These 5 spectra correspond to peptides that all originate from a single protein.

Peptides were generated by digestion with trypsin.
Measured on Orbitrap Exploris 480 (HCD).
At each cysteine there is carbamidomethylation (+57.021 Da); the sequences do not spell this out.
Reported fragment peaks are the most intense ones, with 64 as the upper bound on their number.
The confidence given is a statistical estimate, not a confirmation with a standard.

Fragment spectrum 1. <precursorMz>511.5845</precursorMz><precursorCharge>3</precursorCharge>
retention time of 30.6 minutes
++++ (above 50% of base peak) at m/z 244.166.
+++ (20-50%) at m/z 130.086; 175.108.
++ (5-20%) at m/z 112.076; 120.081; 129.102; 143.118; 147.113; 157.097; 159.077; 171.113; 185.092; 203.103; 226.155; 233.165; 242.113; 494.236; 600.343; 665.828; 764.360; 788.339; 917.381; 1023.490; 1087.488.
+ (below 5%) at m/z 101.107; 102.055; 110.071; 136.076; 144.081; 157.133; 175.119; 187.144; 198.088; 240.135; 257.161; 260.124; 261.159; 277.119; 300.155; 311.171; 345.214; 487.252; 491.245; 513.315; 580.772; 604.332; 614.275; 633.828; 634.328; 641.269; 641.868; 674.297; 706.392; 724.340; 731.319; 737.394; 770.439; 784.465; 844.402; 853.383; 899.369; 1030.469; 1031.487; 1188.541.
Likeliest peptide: TTGIEFM(+15.99)HIQDPK (prob. 99%)
Ions assigned: 101.107: Imm-K | 102.055: Imm-E | 110.071: Imm-H | 120.081: Imm-F | 129.102: y1-H2O | 130.086: y1-NH3 | 143.118: GI-CO internal | 147.113: y1 | 159.077: TG internal | 171.113: GI internal | 175.108: a2 | 185.092: b2-H2O | 203.103: b2 | 226.155: y2-H2O | 242.113: b3-H2O | 244.166: y2 | 260.124: b3 | 277.119: EF internal | 300.155: GIE internal | 487.252: y4 | 494.236: HIQD internal | 580.772: y9(2+) | 633.828: y11-CH4SO(2+) | 634.328: y11-CH4SO(2+) isotope | 665.828: y11(2+) | 737.394: y6 | 1031.487: y8

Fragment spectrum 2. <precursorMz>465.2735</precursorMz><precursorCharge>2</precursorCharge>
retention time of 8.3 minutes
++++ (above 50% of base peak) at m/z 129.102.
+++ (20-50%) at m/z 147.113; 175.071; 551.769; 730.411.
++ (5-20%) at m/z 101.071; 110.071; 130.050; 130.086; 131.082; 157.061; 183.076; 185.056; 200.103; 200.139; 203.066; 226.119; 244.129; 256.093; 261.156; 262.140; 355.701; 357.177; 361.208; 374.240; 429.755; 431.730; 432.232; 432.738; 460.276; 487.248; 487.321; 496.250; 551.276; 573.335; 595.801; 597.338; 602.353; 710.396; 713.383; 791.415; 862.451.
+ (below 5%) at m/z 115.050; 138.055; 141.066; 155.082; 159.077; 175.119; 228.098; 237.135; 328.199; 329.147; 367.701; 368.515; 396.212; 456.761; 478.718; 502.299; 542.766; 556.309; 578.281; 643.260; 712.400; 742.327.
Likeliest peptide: AKQDIINK (prob. 99%)
Ions assigned: 101.071: Imm-Q | 129.102: y1-H2O | 130.086: y1-NH3 | 147.113: y1 | 200.139: b2 | 244.129: y2-NH3 | 261.156: y2 | 328.199: b3 | 357.177: QDI internal | 374.240: y3 | 429.755: y7(2+) | 456.761: p-NH3(2+) | 487.321: y4 | 556.309: b5 | 602.353: y5 | 712.400: y6-H2O | 713.383: y6-NH3 | 730.411: y6
Likely interfering peptide: DSAQEAGHHVVDK, charge 3, m/z 464.89; its peaks: 203.066: b2 | 262.140: y2 | 361.208: y3 | 460.276: y4 | 597.338: y5 | 791.415: y7 | 862.451: y8

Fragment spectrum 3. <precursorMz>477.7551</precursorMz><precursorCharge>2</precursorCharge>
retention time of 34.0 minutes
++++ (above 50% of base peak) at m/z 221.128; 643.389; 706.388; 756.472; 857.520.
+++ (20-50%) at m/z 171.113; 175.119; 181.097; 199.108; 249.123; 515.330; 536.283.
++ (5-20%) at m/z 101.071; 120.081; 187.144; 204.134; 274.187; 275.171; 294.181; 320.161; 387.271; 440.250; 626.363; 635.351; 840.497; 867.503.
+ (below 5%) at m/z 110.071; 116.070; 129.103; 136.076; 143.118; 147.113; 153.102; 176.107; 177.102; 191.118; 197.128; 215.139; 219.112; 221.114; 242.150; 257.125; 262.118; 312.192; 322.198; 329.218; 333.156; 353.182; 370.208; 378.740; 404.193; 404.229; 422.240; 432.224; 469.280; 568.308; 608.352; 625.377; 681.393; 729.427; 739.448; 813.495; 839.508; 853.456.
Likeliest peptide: TFAVGGFAGK (prob. 99%)
Ions assigned: 120.081: Imm-F | 129.103: y1-H2O | 147.113: y1 | 204.134: y2 | 221.128: a2 | 249.123: b2 | 262.118: GGF internal | 275.171: y3 | 320.161: b3 | 333.156: GGFA internal | 404.229: y4-H2O | 422.240: y4 | 536.283: y6 | 635.351: y7 | 706.388: y8 | 853.456: y9
Likely interfering peptide: PTIQQLVR, charge 2, m/z 477.79; its peaks: 175.119: y1 | 199.108: b2 | 274.187: y2 | 312.192: b3 | 387.271: y3 | 440.250: b4 | 515.330: y4 | 568.308: b5 | 643.389: y5 | 681.393: b6 | 756.472: y6 | 857.520: y7

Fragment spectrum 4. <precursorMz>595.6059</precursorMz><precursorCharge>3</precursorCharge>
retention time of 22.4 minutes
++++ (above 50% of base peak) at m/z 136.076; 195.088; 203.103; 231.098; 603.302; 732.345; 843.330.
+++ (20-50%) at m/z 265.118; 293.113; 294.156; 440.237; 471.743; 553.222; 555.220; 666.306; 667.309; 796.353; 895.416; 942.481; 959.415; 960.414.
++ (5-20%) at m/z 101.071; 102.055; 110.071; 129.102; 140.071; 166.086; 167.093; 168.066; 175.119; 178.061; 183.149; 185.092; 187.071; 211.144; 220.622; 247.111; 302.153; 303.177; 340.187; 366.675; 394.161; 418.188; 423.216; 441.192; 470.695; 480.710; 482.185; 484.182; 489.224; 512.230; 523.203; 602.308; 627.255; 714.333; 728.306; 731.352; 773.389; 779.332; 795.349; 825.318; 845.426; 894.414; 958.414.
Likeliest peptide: GHVM(+15.99)ADTDPLEYHQR (prob. 99%)
Ions assigned: 101.071: Imm-Q | 102.055: Imm-E | 110.071: Imm-H | 136.076: Imm-Y | 167.093: a2 | 175.119: y1 | 183.149: PL-CO internal | 187.071: AD internal | 195.088: b2 | 211.144: PL internal | 220.622: y3(2+) | 247.111: VM(+15.99) internal | 265.118: EY-CO internal | 293.113: EY internal | 294.156: b3 | 302.153: y4(2+) | 303.177: y2 | 340.187: PLE internal | 366.675: y5(2+) | 423.216: y6(2+) | 440.237: y3 | 441.192: b4 | 470.695: b9(2+) | 471.743: y7(2+) | 512.230: b5 | 603.302: y4 | 627.255: b6 | 714.333: y5-H2O | 728.306: b7 | 732.345: y5 | 779.332: b8-CH4SO | 825.318: b8-H2O | 843.330: b8 | 845.426: y6 | 942.481: y7
Likely interfering peptide: TEYELACM(+15.99)R, charge 2, m/z 594.75; its peaks: 231.098: b2 | 394.161: b3 | 482.185: y3 | 523.203: b4 | 553.222: y4 | 666.306: y5 | 795.349: y6 | 958.414: y7

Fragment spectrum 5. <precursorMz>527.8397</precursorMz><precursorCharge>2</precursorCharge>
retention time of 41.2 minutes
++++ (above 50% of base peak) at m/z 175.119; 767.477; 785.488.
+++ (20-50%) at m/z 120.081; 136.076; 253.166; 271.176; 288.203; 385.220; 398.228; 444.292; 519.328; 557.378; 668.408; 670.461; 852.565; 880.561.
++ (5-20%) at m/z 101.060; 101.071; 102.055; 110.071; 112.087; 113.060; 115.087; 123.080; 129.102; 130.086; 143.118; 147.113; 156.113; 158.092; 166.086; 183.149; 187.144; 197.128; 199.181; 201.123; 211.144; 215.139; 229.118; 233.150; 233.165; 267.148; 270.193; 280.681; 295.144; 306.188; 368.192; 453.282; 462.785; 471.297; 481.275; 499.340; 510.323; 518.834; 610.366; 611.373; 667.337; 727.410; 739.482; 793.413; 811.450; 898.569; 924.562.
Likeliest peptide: LRDILGVLR (prob. 99%)
Ions assigned: 112.087: Imm-R-NH3 | 158.092: y1-NH3 | 175.119: y1 | 201.123: DI-CO internal | 229.118: DI internal | 253.166: b2-NH3 | 270.193: b2 | 271.176: y2-NH3 | 288.203: y2 | 368.192: b3-NH3 | 385.220: b3 | 444.292: y4 | 462.785: y8-NH3(2+) | 471.297: y8(2+) | 481.275: b4-NH3 | 518.834: p-H2O(2+) | 519.328: p-NH3(2+) | 557.378: y5 | 668.408: b6 | 670.461: y6 | 739.482: a7 | 767.477: b7 | 785.488: y7 | 852.565: a8 | 880.561: b8 | 924.562: y8-NH3

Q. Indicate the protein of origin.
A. Multifunctional 2-oxoglutarate metabolism enzyme (kgd, A0AA37FC62, Streptomyces albidoflavus).

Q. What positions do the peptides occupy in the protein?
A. GHVMADTDPLEYHQR (425-439), TFAVGGFAGK (459-468), LRDILGVLR (473-481), TTGIEFMHIQDPK (487-499), AKQDIINK (659-666).

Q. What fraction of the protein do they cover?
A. 4% coverage, from 55 of 1259 residues.